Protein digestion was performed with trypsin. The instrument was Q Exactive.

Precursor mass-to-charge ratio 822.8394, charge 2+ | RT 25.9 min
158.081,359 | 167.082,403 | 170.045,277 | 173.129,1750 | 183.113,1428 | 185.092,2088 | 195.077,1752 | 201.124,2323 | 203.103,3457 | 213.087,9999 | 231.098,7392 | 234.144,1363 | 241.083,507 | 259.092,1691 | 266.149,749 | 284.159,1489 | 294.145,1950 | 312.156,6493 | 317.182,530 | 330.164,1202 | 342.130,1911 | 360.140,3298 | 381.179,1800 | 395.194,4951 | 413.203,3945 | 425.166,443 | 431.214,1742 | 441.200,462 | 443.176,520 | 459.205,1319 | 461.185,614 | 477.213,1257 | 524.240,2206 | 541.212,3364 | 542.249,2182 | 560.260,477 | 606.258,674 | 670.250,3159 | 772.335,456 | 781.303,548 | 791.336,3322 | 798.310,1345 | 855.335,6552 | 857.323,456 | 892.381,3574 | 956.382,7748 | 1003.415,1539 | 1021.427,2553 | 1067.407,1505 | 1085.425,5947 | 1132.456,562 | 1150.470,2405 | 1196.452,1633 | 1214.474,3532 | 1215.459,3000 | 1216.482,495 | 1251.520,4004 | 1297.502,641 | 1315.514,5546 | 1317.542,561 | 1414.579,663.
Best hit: ETVTEATDQEC(cam)M(ox)SK
Chance of being right: 0.55
Other candidates: ETVTAETDQEC(cam)M(ox)SK 0.20
The peaks leave doubt about the order of one residue pair.
Precursor neutral mass: 1643.664 Da
Ion assignments, assuming the first: 234.144: y2; 381.179: y3; 541.212: y4; 670.250: y5; 798.310: y6; 1085.425: y9; 1214.474: y10; 1315.514: y11; 1414.579: y12; 231.098: b2; 330.164: b3; 431.214: b4; 560.260: b5; 317.182: y3-CH4SO; 477.213: y4-CH4SO; 606.258: y5-CH4SO; 1021.427: y9-CH4SO; 1067.407: y9-H2O; 1150.470: y10-CH4SO; 1196.452: y10-H2O; 1251.520: y11-CH4SO; 1297.502: y11-H2O; 213.087: b2-H2O; 312.156: b3-H2O; 413.203: b4-H2O; 542.249: b5-H2O; 203.103: a2; 173.129: int(TV-CO); 183.113: int(TV-H2O); 201.124: int(TV)